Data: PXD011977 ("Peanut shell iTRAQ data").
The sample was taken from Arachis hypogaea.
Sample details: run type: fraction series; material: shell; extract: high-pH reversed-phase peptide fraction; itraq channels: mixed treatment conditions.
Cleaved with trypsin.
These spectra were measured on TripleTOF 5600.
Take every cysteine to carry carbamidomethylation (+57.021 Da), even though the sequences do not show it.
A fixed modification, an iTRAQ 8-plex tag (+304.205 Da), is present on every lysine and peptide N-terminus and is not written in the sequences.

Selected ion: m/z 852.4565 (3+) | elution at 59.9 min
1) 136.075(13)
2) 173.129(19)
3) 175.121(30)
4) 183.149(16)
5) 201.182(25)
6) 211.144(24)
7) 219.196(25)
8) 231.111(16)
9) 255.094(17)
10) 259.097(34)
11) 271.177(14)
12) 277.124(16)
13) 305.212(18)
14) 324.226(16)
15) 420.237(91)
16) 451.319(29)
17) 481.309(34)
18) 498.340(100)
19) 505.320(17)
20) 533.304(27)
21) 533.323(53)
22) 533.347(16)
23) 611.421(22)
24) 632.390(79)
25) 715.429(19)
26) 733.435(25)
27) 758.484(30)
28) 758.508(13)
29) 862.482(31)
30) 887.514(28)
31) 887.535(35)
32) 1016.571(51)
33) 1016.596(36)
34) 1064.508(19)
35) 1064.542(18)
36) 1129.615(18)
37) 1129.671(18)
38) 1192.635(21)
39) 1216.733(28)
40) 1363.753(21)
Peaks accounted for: 175.121 y1; 498.340 y4; 611.421 y5; 758.484 y6; 887.535 y7; 1016.571 y8; 1129.671 y9; 1363.753 y11; 420.237 b1; 533.323 b2; 632.390 b3; 733.435 b4; 862.482 b5; 1064.542 b7; 271.177 y2-NH3; 481.309 y4-NH3; 715.429 b4-H2O; 505.320 a2; 183.149 internal-IP-CO; 211.144 internal-IP; 324.226 internal-IPL; 305.212 whole tag
ID: DIVTESDQFSIEEFIPLLR
Assignment confidence: high
Other candidates: none close
Modifications: only the fixed ones
Formula: C109[13C]7H183N26[15N]O37
Matched intensity: 66%
Protein: Vacuolar protein 14 C-terminal Fig4-binding domain-containing protein (Ahy_B03g062460, A0A444ZUB6)
Order not fixed by the main ion series: S6-D7, F9-S10, P16-L18